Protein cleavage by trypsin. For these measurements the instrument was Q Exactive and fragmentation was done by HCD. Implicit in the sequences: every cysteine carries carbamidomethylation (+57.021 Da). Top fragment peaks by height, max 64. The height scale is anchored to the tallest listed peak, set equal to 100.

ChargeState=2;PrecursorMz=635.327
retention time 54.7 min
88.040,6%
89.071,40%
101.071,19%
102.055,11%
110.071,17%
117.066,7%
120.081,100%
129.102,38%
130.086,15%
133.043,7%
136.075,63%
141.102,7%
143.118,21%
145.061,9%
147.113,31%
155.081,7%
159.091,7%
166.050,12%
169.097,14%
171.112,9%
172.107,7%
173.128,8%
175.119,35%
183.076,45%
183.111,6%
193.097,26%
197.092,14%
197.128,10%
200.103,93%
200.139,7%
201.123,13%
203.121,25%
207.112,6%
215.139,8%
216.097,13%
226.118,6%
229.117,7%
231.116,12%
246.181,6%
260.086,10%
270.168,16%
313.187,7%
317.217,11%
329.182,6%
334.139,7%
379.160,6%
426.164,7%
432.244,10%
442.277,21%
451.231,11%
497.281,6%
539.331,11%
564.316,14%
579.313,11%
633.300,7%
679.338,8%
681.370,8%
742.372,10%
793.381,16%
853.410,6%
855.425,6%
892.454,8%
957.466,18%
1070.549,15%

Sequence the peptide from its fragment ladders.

In neutral form, the 2+ precursor at m/z 635.327 has a mass of 1268.639 Da.

y ladder from the C-terminus, baseline water + proton = 19.018:
y1 147.113: +128.095 = K
y2 246.181: +99.068 = V
y3 317.217: +71.036 = A
y4 432.244: +115.027 = D
y5 579.313: +147.069 = F
y6 742.372: +163.059 = Y
y8 957.466: +215.094 = a gap that could be N + T, or Q + S
y9 1070.549: +113.083 = L/I
Interval from the last y ion to the full peptide (MH+): 199.10 = a gap that could be A + Q

The b ions, taken from the N-terminus, build up from a proton (1.007):
b2 200.103: +199.096 = a gap that could be A + Q
b3 313.187: +113.084 = L/I

From these steps alone: {199.096}L{215.094}YFDAVK. L = Leu or Ile.

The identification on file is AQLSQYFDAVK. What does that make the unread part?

199.096 Da is AQ, whose residues add up to 199.096.
215.094 Da is SQ, whose residues add up to 215.091.
The peptide's calculated mass is 1268.640 Da.

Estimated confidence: 0.99
Ion assignments:
- 147.11: y1
- 246.18: y2
- 317.22: y3
- 432.24: y4
- 579.31: y5
- 742.37: y6
- 957.47: y8
- 1070.55: y9
- 200.10: b2
- 313.19: b3
- 129.10: y1-H2O
- 130.09: y1-NH3
- 853.41: y7-NH3
- 183.08: b2-NH3
- 172.11: a2
- 143.12: int. AV-CO
- 171.11: int. AV
- 173.13: int. LS-CO
- 183.11: int. LS-H2O
- 201.12: int. LS
- 216.10: int. SQ
- 329.18: int. QLS
- 334.14: int. FDA
- 379.16: int. SQY
- 426.16: int. YFD
- 88.04: imm(D)
- 101.07: imm(Q)
- 120.08: imm(F)
- 136.08: imm(Y)